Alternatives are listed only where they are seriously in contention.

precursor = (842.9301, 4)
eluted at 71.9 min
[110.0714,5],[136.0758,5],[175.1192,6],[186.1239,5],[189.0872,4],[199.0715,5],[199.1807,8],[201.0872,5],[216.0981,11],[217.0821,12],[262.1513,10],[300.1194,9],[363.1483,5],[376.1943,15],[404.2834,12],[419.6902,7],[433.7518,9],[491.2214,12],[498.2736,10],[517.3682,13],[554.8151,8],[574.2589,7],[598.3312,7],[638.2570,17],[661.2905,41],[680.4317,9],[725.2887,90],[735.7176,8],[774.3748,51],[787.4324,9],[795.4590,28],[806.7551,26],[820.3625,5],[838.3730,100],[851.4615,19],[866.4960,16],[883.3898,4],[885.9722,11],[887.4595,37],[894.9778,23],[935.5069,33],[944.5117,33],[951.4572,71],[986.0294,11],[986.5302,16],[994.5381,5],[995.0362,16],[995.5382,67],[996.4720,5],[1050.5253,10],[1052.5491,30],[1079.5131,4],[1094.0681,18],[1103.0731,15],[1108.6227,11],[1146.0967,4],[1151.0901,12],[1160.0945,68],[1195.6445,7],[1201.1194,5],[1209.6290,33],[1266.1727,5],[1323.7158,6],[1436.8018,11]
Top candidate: [TMTpro]-VLYDAEISQIHQSVTDTNVILSM[Oxidation]DNSR (confidence 99%)
Calculated monoisotopic mass: 3367.6890 Da; Precursor mass error: +0.7 ppm; Intensity explained: 90%; Bond coverage: 26 of 26; Protein: Keratin, type II cytoskeletal 2 epidermal (KRT2, P35908); Observed mass: 3367.691 Da
Fragment matches: y1 = 175.1192; y2 = 262.1513; y3 = 376.1943; y4 = 491.2214; y5 = 638.2570; y6 = 725.2887; y6++ = 363.1483; y7 = 838.3730; y7++ = 419.6902; y8 = 951.4572; y9 = 1050.5253; b1 = 404.2834; b2 = 517.3682; b3 = 680.4317; b4 = 795.4590; b5 = 866.4960; b6 = 995.5382; b7 = 1108.6227; b8 = 1195.6445; b9 = 1323.7158; b10 = 1436.8018; b11++ = 787.4324; b12++ = 851.4615; b13++ = 894.9778; b14++ = 944.5117; b15++ = 995.0362; b16++ = 1052.5491; b17++ = 1103.0731; b18++ = 1160.0945; b19++ = 1209.6290; b20++ = 1266.1727; y5-CH4SO = 574.2589; y6-CH4SO = 661.2905; y7-CH4SO = 774.3748; y7-H2O = 820.3625; y8-CH4SO = 887.4595; b13-H2O++ = 885.9722; b14-H2O++ = 935.5069; b15-H2O++ = 986.0294; b15-NH3++ = 986.5302; b17-H2O++ = 1094.0681; b18-H2O++ = 1151.0901; b19-NH3++ = 1201.1194; internal-TD-CO = 189.0872; internal-TD-H2O = 199.0715; internal-AE = 201.0872; internal-SQ = 216.0981; internal-TD = 217.0821; immonium H = 110.0714; immonium Y = 136.0758

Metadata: In terms of species, the sample is from Mus musculus. The sample: extract: streptavidin-enriched biotinylated proteins. Enzymatic digestion was performed using trypsin. Fragmentation = HCD.